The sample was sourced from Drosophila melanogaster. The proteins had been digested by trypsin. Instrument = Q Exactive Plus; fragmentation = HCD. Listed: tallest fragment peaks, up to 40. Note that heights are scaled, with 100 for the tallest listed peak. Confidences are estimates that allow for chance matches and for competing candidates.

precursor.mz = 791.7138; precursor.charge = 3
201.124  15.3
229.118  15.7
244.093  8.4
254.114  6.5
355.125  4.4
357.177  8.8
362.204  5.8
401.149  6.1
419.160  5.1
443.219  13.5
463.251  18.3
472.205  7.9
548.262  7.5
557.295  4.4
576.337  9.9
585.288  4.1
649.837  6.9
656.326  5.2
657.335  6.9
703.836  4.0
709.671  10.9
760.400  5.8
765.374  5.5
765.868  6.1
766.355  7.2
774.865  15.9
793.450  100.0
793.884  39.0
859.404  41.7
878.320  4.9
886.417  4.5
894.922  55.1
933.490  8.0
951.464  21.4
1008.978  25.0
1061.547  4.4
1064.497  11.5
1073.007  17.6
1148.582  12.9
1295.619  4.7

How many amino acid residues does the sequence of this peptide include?
The peptide has 21 residues.

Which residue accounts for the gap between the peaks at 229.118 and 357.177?
The two peaks differ by 128.059; this matches glutamine (Q), residue mass 128.059.

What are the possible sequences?
VEQDLAMGTDAEGEKIKDHMR (prob. 0.99)

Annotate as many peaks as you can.
201.124: a2; 229.118: b2; 244.093: internal QD; 357.177: b3; 443.219: y3; 472.205: b4; 557.295: y9++; 585.288: b5; 656.326: b6; 657.335: y11++; 765.374: y13++; 793.884: y14++; 859.404: y15++; 886.417: y16-NH3++; 894.922: y16++; 951.464: y17++; 1008.978: y18++; 1064.497: y19-NH3++; 1073.007: y19++

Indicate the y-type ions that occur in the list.
y3, y9, y11, y13, y14, y15, y16, y17, y18 and y19.

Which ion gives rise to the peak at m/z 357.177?
The signal at m/z 357.177 corresponds to b3, namely the first 3 residues (VEQ), charge 1+.

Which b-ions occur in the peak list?
b2, b3, b4, b5 and b6.

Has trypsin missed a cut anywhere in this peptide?
Yes: after K15 and K17 (2 in all).